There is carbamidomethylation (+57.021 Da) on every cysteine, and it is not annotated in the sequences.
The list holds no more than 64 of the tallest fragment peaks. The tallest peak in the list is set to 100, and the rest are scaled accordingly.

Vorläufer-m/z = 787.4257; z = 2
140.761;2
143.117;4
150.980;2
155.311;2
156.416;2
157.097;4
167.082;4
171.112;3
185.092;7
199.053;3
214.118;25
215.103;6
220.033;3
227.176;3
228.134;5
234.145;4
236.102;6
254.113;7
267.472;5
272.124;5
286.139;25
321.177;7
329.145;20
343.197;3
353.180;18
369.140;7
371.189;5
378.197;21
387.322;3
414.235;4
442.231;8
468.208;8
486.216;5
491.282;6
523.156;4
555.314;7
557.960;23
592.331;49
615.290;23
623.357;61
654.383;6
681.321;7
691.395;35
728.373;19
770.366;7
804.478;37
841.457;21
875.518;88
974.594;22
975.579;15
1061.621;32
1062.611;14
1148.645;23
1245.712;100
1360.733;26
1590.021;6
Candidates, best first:
* (+43.01)-AVDPSSVALVTLGSSK | 0.99
Chemical formula: C67H116N18O25
Monoisotopic mass: 1572.8359 Da
Mass error: +0.6 ppm
Intensity explained: 72%
From protein: Nuclear pore membrane glycoprotein 210 (NUP210, Q8TEM1)
Residues: 645-660
Protein's organism: Homo sapiens
Order taken from the database: A1-V2, S15-K16
Annotation:
1245.712 → y13
875.518 → y9
623.357 → y13 2+
592.331 → y6
804.478 → y8
691.395 → y7
1061.621 → y11
1360.733 → y14
214.118 → b2
1148.645 → y12
974.594 → y10
378.197 → y4
329.145 → b3
442.231 → int. PSSVA
770.366 → b8
185.092 → int. PS
681.321 → b7-H2O
254.113 → int. PSS-H2O
555.314 → int. PSSVAL
321.177 → y3
215.103 → int. VD
491.282 → y5
272.124 → int. PSS
143.117 → int. VA-CO
157.097 → int. PS-CO
167.082 → int. PS-H2O
234.145 → y2
171.112 → int. VA

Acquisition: Organism of origin: Homo sapiens. Sample details: strain: NB4; material: cells; medium: RPMI-1640; method: label-free nanoLC-MS/MS, Q Exactive, Top10 HCD. Enzyme used for proteolysis: trypsin. Fragmentation | HCD.